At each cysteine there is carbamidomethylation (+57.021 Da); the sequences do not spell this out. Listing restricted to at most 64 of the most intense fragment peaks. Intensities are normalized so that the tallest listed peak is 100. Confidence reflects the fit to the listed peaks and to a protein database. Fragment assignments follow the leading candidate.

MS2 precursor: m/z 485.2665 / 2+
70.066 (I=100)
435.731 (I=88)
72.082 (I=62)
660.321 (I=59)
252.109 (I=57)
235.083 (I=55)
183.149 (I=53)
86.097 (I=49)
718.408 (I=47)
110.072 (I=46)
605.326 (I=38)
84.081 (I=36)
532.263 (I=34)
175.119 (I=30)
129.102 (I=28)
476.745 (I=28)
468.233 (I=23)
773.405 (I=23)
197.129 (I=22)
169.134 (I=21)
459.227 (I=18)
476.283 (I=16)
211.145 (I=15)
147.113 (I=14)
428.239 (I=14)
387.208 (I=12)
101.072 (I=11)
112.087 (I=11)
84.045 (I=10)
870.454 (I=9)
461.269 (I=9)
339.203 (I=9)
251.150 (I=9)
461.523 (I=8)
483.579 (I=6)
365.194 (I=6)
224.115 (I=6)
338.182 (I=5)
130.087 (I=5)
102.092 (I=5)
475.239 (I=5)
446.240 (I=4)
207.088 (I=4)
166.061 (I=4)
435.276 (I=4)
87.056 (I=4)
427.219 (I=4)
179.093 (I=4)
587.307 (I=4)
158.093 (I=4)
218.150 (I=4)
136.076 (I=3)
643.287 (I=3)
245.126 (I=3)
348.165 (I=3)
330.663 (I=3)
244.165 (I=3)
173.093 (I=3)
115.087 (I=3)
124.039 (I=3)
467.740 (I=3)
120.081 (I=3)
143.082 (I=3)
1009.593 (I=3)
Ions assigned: 175.119 (y1) | 338.182 (y2) | 475.239 (y3) | 532.263 (y4) | 660.321 (y5) | 330.663 (y5^2+) | 773.405 (y6) | 387.208 (y6^2+) | 870.454 (y7) | 435.731 (y7^2+) | 197.129 (b2) | 158.093 (y1-17) | 643.287 (y5-17) | 427.219 (y7-17^2+) | 169.134 (a2) | 183.149 (internal PI-28) | 211.145 (internal PI) | 339.203 (internal PIQ) | 70.066 (immonium P) | 72.082 (immonium V) | 84.045 (immonium Q-17) | 86.097 (immonium L/I) | 101.072 (immonium Q) | 110.072 (immonium H) | 112.087 (immonium R-17) | 136.076 (immonium Y)
Proposed sequence: VPIQGHYR 0.99
Mods: none
Formula: C44H68N14O11
Calculated monoisotopic mass: 968.5192 Da
Precursor mass error: -0.8 ppm
Share of listed intensity explained: 59%
Source protein: Phospholipid-transporting ATPase VB (ATP10B, O94823)
Location: 513-520
Observed mass: 968.518 Da
Order not shown by the fragments: none

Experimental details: This sample is of Homo sapiens origin. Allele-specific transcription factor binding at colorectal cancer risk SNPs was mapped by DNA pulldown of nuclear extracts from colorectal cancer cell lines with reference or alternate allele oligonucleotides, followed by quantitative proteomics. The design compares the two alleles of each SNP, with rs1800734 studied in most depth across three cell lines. Protein digestion was performed with trypsin. Fragmentation technique: HCD.